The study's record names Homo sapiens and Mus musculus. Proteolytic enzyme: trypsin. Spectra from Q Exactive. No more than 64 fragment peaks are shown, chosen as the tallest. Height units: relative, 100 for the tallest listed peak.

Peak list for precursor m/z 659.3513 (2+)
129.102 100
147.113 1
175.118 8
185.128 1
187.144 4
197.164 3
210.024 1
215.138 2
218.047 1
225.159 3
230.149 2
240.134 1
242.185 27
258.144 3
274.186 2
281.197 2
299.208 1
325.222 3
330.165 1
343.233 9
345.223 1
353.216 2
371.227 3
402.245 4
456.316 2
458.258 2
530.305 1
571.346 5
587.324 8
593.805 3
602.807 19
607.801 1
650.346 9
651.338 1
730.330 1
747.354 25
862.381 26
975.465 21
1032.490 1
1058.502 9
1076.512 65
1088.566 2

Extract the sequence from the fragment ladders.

The precursor has m/z 659.3513 and charge 2+, which gives a neutral mass of 1316.688 Da.

y series (read from the C-terminus; start 19.018, water plus a proton):
y1 175.118: +156.100 = R
y2 274.186: +99.068 = V
y3 345.223: +71.037 = A
y4 402.245: +57.022 = G
y5 530.305: +128.060 = Q
y6 587.324: +57.019 = G
y7 747.354: +160.030 = C(+57.02)
y8 862.381: +115.027 = D
y9 975.465: +113.084 = L/I
y10 1076.512: +101.047 = T
Beyond the last y ion, up to the whole peptide (MH+): 241.18 = possibly K + L/I (order not shown)

Start at 1.007 (a proton) and follow the b series from the N-terminus:
b2 242.185: +241.178 = possibly K + L/I (order not shown)
b3 343.233: +101.048 = T
b4 456.316: +113.083 = L/I
b5 571.346: +115.030 = D

So far the sequence reads (241.178 Da)TLDC(cam)GQGAVR, with masses in place of the unread parts. Leu and Ile weigh the same, so both are written L.

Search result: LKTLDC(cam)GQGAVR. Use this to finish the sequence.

LK weighs 241.179, for the gap of 241.178.
The whole peptide comes to 1316.687 Da, against 1316.688 measured.

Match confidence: very strong, 99%
Fragment annotation: 1076.512 is y10; 242.185 is b2; 862.381 is y8; 747.354 is y7; 975.465 is y9; 602.807 is y11++; 343.233 is b3; 650.346 is parent-H2O++; 1058.502 is y10-H2O; 175.118 is y1; 587.324 is y6; 571.346 is b5; 187.144 is int. TL-CO; 402.245 is y4; 225.159 is b2-NH3; 593.805 is y11-H2O++; 325.222 is b3-H2O; 230.149 is int. KT; 456.316 is b4; 215.138 is int. TL; 458.258 is int. KTLD; 274.186 is y2; 530.305 is y5; 730.330 is y7-NH3; 330.165 is int. TLD; 345.223 is y3